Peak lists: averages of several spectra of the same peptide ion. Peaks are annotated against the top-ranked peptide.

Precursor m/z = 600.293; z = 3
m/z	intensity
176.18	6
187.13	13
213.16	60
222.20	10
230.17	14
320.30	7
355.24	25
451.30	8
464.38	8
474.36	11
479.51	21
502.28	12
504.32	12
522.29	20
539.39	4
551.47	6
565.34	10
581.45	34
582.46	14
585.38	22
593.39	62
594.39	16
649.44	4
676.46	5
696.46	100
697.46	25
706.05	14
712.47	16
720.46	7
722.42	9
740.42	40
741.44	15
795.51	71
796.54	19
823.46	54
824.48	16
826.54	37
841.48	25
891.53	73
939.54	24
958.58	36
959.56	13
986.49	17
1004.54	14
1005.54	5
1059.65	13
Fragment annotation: 581.45 (y5), 696.46 (y6 +D), 795.51 (y7 +V), 958.58 (y8 +Y), 1059.65 (y9 +T), 451.30 (b4), 522.29 (b5 +A), 593.39 (b6 +A), 740.42 (b7 +F), 841.48 (b8 +T), 1004.54 (b9 +Y), 464.38 (y4-H2O), 504.32 (b5-H2O), 722.42 (b7-H2O), 823.46 (b8-H2O), 986.49 (b9-H2O), 565.34 (a6), 712.47 (a7), 582.46 (y5 isotope), 594.39 (b6 isotope), 697.46 (y6 isotope), 741.44 (b7 isotope), 796.54 (y7 isotope), 824.48 (b8-H2O isotope), 959.56 (y8 isotope), 1005.54 (b9 isotope)
Matches:
1. THPDAAFTYVDVYTAK (99%)
Modifications: none
Matched intensity: 64%
Bonds covered: 8 of 15
Protein: GDSL esterase/lipase ACHE (ACHE, B4FZ87)
Position in protein: 282-297

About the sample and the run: Organism: Zea mays. The method of fragmentation was HCD. Fragment masses are of low resolution, good to about 0.5 m/z.